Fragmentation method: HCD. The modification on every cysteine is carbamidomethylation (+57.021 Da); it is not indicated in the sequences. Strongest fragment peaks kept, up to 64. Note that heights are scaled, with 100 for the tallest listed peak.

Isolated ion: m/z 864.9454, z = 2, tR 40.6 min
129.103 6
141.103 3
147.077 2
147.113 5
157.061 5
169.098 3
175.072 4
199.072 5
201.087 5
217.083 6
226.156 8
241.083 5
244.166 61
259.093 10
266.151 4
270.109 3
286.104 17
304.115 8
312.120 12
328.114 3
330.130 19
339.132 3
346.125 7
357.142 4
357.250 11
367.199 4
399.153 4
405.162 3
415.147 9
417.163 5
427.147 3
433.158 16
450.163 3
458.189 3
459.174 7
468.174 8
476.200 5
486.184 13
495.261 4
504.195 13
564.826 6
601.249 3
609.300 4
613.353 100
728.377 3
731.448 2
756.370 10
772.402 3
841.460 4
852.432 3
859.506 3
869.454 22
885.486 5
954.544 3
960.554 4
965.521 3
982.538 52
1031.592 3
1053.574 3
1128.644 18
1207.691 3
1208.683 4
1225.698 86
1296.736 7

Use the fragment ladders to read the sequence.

The precursor appears at m/z 864.9454 with charge 2+; its neutral mass is 1727.876 Da.

With water plus a proton (19.018) as the starting point, the y ladder from the C-terminus reads:
y1 147.113: +128.095 = K
y2 244.166: +97.053 = P
y3 357.250: +113.084 = L/I
y 731.448: +374.198 = a gap of unknown composition
y 859.506: +128.058 = Q
y 960.554: +101.048 = T
y 1031.592: +71.038 = A
y 1128.644: +97.052 = P
y 1225.698: +97.054 = P
y 1296.736: +71.038 = A
What remains between the final y ion and the whole peptide (MH+)? 432.15 = a gap of unknown composition

Stepping through the b ions from the N-terminus, beginning from a proton (1.007):
b2 175.072: +174.065 = a mass that would fit S + S
b3 304.115: +129.043 = E
b4 433.158: +129.043 = E
b5 504.195: +71.037 = A
b6 601.249: +97.054 = P

Together the steps give <174.065>EEAPPATQ<374.198>LPK, with each open stretch written as its mass. Mass does not tell L from I, so L stands for either.

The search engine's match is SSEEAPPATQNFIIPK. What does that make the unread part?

174.065: SS, 174.064 by calculation
374.198: NFI, 374.195 by calculation
The whole peptide comes to 1727.873 Da, against 1727.876 measured.

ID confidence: very high
Peaks accounted for: y11^2+ (613.353); y11 (1225.698); y2 (244.166); internal EEA (330.130); y10 (1128.644); b3-18 (286.104); b4 (433.158); b5 (504.195); b5-18 (486.184); internal EEA-18 (312.120); y3 (357.250); internal EE (259.093); b4-18 (415.147); y2-18 (226.156); b3 (304.115); internal SEE (346.125); y12 (1296.736); y10^2+ (564.826); y1-18 (129.103); internal SE (217.083); b2-18 (157.061); internal SE-18 (199.072); a5 (476.200); internal EA (201.087); y1 (147.113); internal EE-18 (241.083); internal SEEA (417.163); internal APP (266.151); y8 (960.554); b2 (175.072); internal PPATQN (609.300); internal PPAT (367.199); internal PPATQ (495.261); b6 (601.249); internal SEE-18 (328.114); internal AP (169.098); y7 (859.506); y11-18 (1207.691); a4 (405.162); y9 (1031.592); internal AP-28 (141.103); y6 (731.448); a2 (147.077)